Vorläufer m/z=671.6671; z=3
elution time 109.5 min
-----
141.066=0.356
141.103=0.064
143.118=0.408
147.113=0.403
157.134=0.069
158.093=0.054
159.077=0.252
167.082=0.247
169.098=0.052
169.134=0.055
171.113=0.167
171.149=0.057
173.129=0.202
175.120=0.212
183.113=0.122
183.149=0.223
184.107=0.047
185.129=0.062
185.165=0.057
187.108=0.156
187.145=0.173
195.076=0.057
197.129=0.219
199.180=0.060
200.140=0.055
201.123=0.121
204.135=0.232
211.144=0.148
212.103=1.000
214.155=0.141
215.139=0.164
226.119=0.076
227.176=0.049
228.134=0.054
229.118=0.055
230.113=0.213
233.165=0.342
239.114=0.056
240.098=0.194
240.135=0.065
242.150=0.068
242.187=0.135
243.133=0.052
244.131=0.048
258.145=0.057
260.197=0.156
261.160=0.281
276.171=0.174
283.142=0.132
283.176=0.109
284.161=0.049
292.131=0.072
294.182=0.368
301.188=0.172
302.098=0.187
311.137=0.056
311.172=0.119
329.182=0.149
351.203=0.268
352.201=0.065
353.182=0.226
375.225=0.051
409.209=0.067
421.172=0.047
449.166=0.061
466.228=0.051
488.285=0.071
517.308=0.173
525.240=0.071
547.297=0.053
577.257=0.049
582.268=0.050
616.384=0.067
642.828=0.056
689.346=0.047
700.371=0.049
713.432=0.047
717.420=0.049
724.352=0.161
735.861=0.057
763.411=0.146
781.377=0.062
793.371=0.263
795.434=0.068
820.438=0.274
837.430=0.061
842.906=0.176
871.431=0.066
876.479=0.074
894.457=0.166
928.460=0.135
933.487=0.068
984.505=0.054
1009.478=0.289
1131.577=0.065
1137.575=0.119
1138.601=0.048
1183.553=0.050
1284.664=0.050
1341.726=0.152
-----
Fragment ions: 141.066 b2-H2O, 159.077 b2, 187.108 y2-NH3, 204.135 y2, 212.103 b3-H2O, 230.113 b3, 301.188 a4, 302.098 internal-N[Deamidated]GE, 311.172 b4-H2O, 329.182 b4, 351.203 y3, 449.166 internal-N[Deamidated]GEF, 466.228 y4, 642.828 y11(2+), 735.861 y13(2+), 781.377 y7, 793.371 y14(2+), 842.906 y15(2+), 894.457 y8, 1009.478 y9, 1137.575 y10
Likeliest peptide: GTAVVN[Deamidated]GEFKDLSLDDFKG 0.99
Bond coverage: 13 of 18; Organism: Homo sapiens; Measured neutral mass: 2011.979 Da; Order taken from the database: G1-T2, G7-E8, S13-D15, K18-G19

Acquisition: Organism(s): Homo sapiens. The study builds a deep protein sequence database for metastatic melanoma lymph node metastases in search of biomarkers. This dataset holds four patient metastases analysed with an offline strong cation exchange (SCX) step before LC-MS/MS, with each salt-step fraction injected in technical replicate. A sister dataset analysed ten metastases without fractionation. Sample details: material: lymph node metastasis tissue; clinical group: metastatic melanoma; extract: tryptic peptides, SCX fractionated; method: nano-LC C18, Q Exactive top10 DDA; fraction: SCX fraction 100 mM KCl. MS2 fragmentation method: HCD.